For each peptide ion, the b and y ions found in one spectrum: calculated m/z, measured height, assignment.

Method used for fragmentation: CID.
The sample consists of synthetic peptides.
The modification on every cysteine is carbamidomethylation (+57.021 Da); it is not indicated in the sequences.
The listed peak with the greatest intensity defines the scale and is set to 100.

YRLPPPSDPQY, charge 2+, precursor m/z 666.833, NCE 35
310.140 : 2 = y2 | 314.184 : 1 = b5^2 | 320.172 : 15 = b2 | 362.711 : 1 = b6^2 | 406.227 : 2 = b7^2 | 407.193 : 57 = y3 |
433.256 : 30 = b3 | 463.740 : 2 = b8^2 | 512.267 : 4 = b9^2 | 522.219 : 7 = y4 | 530.309 : 14 = b4 | 576.296 : 69 = b10^2 |
585.301 : 2 = y10^2 | 609.251 : 1 = y5 | 627.361 : 8 = b5 | 706.304 : 7 = y6 | 724.414 : 3 = b6 | 803.357 : 17 = y7 |
811.446 : 11 = b7 | 900.410 : 35 = y8 | 926.473 : 100 = b8 | 1013.494 : 9 = y9 | 1023.526 : 3 = b9 | 1151.584 : 3 = b10 |
1169.595 : 1 = y10

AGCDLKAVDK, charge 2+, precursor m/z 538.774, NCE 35
262.140 : 44 = y2 | 289.096 : 21 = b3 | 323.155 : 1 = b6^2 | 361.208 : 20 = y3 | 394.729 : 2 = y7^2 | 404.123 : 36 = b4 |
408.208 : 3 = b8^2 | 432.245 : 63 = y4 | 465.721 : 21 = b9^2 | 474.745 : 100 = y8^2 | 503.255 : 80 = y9^2 | 517.208 : 49 = b5 |
560.340 : 38 = y5 | 645.302 : 15 = b6 | 673.424 : 59 = y6 | 716.340 : 25 = b7 | 788.451 : 75 = y7 | 815.408 : 63 = b8 |
930.435 : 84 = b9 | 948.482 : 21 = y8 | 1005.503 : 1 = y9

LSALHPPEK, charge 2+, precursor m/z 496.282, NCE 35
147.113 : 1 = y1 | 201.123 : 5 = b2 | 272.160 : 8 = b3 | 276.155 : 1 = y2 | 304.164 : 3 = y5^2 | 310.182 : 1 = b6^2 |
360.706 : 2 = y6^2 | 373.208 : 5 = y3 | 385.245 : 4 = b4 | 396.224 : 28 = y7^2 | 423.229 : 1 = b8^2 | 439.740 : 41 = y8^2 |
470.261 : 100 = y4 | 522.303 : 65 = b5 | 607.320 : 32 = y5 | 619.356 : 4 = b6 | 716.409 : 1 = b7 | 720.404 : 16 = y6 |
791.441 : 22 = y7 | 845.452 : 13 = b8 | 878.473 : 10 = y8

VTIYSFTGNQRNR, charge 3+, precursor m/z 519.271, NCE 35
175.119 : 1 = y1 | 201.123 : 8 = b2 | 287.164 : 1 = y4^2 | 289.162 : 1 = y2 | 314.207 : 1 = b3 | 344.186 : 1 = y5^2 |
372.697 : 1 = y6^2 | 423.220 : 2 = y7^2 | 445.263 : 1 = y3 | 477.271 : 2 = b4 | 496.755 : 8 = y8^2 | 540.271 : 17 = y9^2 |
564.303 : 1 = b5 | 573.322 : 1 = y4 | 621.802 : 31 = y10^2 | 634.325 : 1 = b11^2 | 678.344 : 100 = y11^2 | 687.365 : 1 = y5 |
711.371 : 1 = b6 | 728.868 : 17 = y12^2 | 744.386 : 1 = y6 | 812.419 : 1 = b7 | 845.434 : 1 = y7 | 869.440 : 1 = b8

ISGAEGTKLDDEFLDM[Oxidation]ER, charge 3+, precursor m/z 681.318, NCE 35
201.123 : 4 = b2 | 226.102 : 1 = y3^2 | 258.145 : 2 = b3 | 283.616 : 1 = y4^2 | 304.162 : 3 = y2 | 329.182 : 4 = b4 |
340.158 : 7 = y5^2 | 413.692 : 13 = y6^2 | 429.240 : 2 = b9^2 | 451.197 : 18 = y3 | 458.225 : 9 = b5 | 478.213 : 3 = y7^2 |
486.753 : 4 = b10^2 | 515.246 : 3 = b6 | 535.727 : 6 = y8^2 | 544.267 : 8 = b11^2 | 566.224 : 60 = y4 | 593.240 : 3 = y9^2 |
608.788 : 16 = b12^2 | 616.294 : 17 = b7 | 682.322 : 1 = b13^2 | 713.830 : 4 = y11^2 | 738.864 : 14 = b14^2 | 744.389 : 4 = b8 |
764.353 : 4 = y12^2 | 792.864 : 39 = y13^2 | 796.378 : 9 = b15^2 | 826.376 : 20 = y6 | 857.385 : 31 = y14^2 | 857.473 : 31 = b9 |
869.896 : 3 = b16^2 | 892.904 : 6 = y15^2 | 921.415 : 100 = y16^2 | 934.417 : 8 = b17^2 | 955.419 : 9 = y7 | 964.931 : 54 = y17^2 |
972.500 : 7 = b10 | 1070.446 : 4 = y8 | 1087.527 : 2 = b11 | 1185.473 : 1 = y9 | 1216.569 : 8 = b12 | 1298.557 : 1 = y10 |
1363.638 : 4 = b13 | 1476.722 : 1 = b14

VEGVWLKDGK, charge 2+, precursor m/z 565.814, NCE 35
204.134 : 36 = y2 | 229.118 : 27 = b2 | 286.140 : 26 = b3 | 319.161 : 12 = y3 | 373.713 : 8 = y6^2 | 385.208 : 10 = b4 |
423.248 : 1 = y7^2 | 447.256 : 15 = y4 | 451.758 : 77 = y8^2 | 464.250 : 1 = b8^2 | 492.761 : 3 = b9^2 | 516.280 : 29 = y9^2 |
560.340 : 9 = y5 | 571.287 : 3 = b5 | 684.372 : 9 = b6 | 746.420 : 100 = y6 | 812.466 : 3 = b7 | 845.488 : 7 = y7 |
902.509 : 69 = y8 | 927.493 : 79 = b8 | 984.515 : 4 = b9 | 1031.552 : 5 = y9

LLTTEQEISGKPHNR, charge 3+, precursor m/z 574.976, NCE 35
175.119 : 1 = y1 | 227.175 : 5 = b2 | 262.140 : 1 = y4^2 | 289.162 : 1 = y2 | 326.188 : 1 = y5^2 | 328.223 : 1 = b3 |
354.699 : 1 = y6^2 | 398.215 : 2 = y7^2 | 426.221 : 1 = y3 | 429.271 : 1 = b4 | 454.757 : 3 = y8^2 | 519.278 : 1 = y9^2 |
523.274 : 4 = y4 | 558.313 : 2 = b5 | 583.307 : 2 = y10^2 | 600.827 : 1 = b11^2 | 647.829 : 4 = y11^2 | 649.354 : 1 = b12^2 |
651.369 : 1 = y5 | 686.372 : 1 = b6 | 698.352 : 14 = y12^2 | 708.390 : 1 = y6 | 717.883 : 1 = b13^2 | 748.876 : 100 = y13^2 |
774.904 : 1 = b14^2 | 795.422 : 1 = y7 | 805.418 : 6 = y14^2 | 815.415 : 1 = b7 | 928.499 : 1 = b8 | 1015.531 : 1 = b9 |
1072.552 : 1 = b10 | 1294.650 : 1 = y11

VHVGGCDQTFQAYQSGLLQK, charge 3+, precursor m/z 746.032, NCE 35
225.627 : 1 = b5^2 | 237.135 : 3 = b2 | 251.173 : 1 = y4^2 | 275.171 : 17 = y2 | 323.200 : 1 = y6^2 | 336.203 : 4 = b3 |
363.155 : 3 = b7^2 | 387.229 : 6 = y7^2 | 388.255 : 31 = y3 | 393.224 : 2 = b4 | 427.185 : 3 = b8^2 | 450.246 : 1 = b5 |
468.761 : 29 = y8^2 | 477.709 : 7 = b9^2 | 501.340 : 24 = y4 | 504.280 : 8 = y9^2 | 551.243 : 18 = b10^2 | 558.361 : 71 = y5 |
568.309 : 15 = y10^2 | 610.277 : 8 = b6 | 615.272 : 58 = b11^2 | 641.843 : 67 = y11^2 | 645.393 : 100 = y6 | 650.791 : 78 = b12^2 |
692.367 : 11 = y12^2 | 725.304 : 21 = b7 | 732.322 : 64 = b13^2 | 756.396 : 24 = y13^2 | 773.452 : 71 = y7 | 796.352 : 65 = b14^2 |
813.910 : 3 = y14^2 | 839.868 : 55 = b15^2 | 853.362 : 16 = b8 | 868.378 : 21 = b16^2 | 922.436 : 6 = y16^2 | 924.920 : 65 = b17^2 |
936.515 : 97 = y8 | 950.947 : 5 = y17^2 | 954.410 : 19 = b9 | 981.462 : 65 = b18^2 | 1000.481 : 13 = y18^2 | 1007.552 : 79 = y9 |
1045.492 : 74 = b19^2 | 1069.010 : 1 = y19^2 | 1101.478 : 24 = b10 | 1135.611 : 41 = y10 | 1229.537 : 10 = b11 | 1282.679 : 6 = y11 |
1300.574 : 10 = b12 | 1383.727 : 2 = y12 | 1463.637 : 2 = b13 | 1591.696 : 1 = b14 | 1626.812 : 1 = y14